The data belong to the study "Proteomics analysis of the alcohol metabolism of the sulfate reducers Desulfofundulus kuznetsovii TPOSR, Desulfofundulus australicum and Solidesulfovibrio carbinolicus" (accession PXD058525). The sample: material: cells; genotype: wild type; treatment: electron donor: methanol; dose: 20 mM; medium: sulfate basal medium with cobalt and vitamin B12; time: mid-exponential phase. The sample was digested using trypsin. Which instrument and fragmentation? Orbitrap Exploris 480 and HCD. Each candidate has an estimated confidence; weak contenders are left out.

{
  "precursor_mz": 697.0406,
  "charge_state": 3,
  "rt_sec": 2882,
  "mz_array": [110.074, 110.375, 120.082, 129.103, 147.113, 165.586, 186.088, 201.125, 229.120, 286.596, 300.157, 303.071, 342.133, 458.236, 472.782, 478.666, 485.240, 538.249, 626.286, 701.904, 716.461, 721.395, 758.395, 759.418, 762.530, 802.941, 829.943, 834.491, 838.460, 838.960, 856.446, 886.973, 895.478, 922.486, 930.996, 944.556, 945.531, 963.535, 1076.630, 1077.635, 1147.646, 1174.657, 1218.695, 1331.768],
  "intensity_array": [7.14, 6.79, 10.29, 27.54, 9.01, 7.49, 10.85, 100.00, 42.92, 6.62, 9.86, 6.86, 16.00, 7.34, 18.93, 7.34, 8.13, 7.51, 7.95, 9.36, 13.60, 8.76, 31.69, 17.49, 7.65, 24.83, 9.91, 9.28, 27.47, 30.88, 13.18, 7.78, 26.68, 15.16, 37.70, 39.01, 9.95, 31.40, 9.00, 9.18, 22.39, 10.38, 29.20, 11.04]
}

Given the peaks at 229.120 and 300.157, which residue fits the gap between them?
The residue mass of alanine (A) is 71.037, which matches the gap of 71.037.

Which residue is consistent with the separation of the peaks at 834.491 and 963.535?
The separation is 129.044, consistent with glutamate (E) at residue mass 129.043.

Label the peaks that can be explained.
147.11: y1, 721.40: y6, 834.49: y7, 963.54: y8, 1076.63: y9, 1147.65: y10, 1218.70: y11, 1331.77: y12, 701.90: y13++, 759.42: y14++, 802.94: y15++, 838.46: y16++, 895.48: y17++, 931.00: y18++, 229.12: b2, 300.16: b3, 485.24: b5, 129.10: y1-H2O, 945.53: y8-H2O, 829.94: y16-NH3++, 886.97: y17-NH3++, 922.49: y18-NH3++, 201.13: a2, 186.09: internal AN, 120.08: imm F, 838.96: y16++ 13C, 1077.64: y9 13C

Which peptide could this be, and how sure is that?
DLANASDAIAAIELAARFEK
Conf.: confident